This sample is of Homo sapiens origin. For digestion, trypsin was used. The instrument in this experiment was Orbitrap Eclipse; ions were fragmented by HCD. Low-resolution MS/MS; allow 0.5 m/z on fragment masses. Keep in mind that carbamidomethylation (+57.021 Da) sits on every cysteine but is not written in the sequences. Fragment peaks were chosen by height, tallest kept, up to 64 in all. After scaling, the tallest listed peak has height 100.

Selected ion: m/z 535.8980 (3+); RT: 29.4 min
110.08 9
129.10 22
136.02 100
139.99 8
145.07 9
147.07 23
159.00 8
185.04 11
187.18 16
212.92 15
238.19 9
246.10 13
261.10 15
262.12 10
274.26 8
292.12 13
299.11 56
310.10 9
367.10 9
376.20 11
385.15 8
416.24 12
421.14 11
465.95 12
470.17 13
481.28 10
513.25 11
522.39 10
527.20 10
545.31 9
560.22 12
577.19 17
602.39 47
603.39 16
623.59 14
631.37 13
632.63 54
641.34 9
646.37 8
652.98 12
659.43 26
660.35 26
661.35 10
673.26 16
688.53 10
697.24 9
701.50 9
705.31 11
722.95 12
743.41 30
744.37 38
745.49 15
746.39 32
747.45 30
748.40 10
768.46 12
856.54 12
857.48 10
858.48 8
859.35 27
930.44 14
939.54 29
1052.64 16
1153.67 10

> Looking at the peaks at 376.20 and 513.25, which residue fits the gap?
The spacing comes out at 137.05. That corresponds to histidine (H), residue mass 137.06.

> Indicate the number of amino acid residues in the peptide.
Peptide length = 13 residues.

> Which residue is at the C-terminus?
Residue: lysine (K).

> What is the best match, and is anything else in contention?
ETATCLAWCHDNK
Conf.: 99%

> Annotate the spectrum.
602.39 -> y(9) 2+, 859.35 -> y(6), 147.07 -> y(1), 129.10 -> y(1)-H2O, 673.26 -> y(5), 261.10 -> y(2), 930.44 -> y(7), 652.98 -> y(10) 2+, 465.95 -> y(7) 2+, 513.25 -> y(4), 376.20 -> y(3), 522.39 -> y(8) 2+, 688.53 -> y(11) 2+, 110.08 -> H immonium, 159.00 -> W immonium, 385.15 -> b(4)-H2O

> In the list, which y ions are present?
y1, y2, y3, y4, y5, y6, y7, y8, y9, y10 and y11.

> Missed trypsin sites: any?
No missed cleavages.